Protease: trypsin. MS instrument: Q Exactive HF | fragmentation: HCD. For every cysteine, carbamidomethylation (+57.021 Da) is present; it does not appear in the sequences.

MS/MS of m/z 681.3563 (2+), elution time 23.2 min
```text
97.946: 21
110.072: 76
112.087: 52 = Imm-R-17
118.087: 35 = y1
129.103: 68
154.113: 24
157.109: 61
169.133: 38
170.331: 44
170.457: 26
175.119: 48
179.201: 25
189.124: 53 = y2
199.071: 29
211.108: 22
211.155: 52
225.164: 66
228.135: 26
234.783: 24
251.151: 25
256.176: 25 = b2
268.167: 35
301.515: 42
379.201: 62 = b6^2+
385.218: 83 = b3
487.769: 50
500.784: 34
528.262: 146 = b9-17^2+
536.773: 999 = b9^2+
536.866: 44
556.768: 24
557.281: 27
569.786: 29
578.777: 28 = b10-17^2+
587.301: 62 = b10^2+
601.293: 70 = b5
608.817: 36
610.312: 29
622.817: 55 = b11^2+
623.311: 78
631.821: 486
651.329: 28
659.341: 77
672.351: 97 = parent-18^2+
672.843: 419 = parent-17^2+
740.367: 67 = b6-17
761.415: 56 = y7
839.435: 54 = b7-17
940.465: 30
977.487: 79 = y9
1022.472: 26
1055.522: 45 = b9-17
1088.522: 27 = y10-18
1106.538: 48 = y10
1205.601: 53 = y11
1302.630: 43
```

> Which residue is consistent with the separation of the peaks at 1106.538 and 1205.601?
Delta = 99.063; match: valine (V) (residue mass 99.068).

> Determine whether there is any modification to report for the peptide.
None.

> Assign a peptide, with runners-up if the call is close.
RVESERVTDTAV
Reliability: near certain, 99%
Close rivals: n/a

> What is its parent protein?
TIGR03089 family protein (OGH68_13840, A0ABY6I627), residues 239 to 250.

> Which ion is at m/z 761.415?
What appears at m/z 761.415 is y7, namely the last 7 residues (RVTDTAV), charge 1+.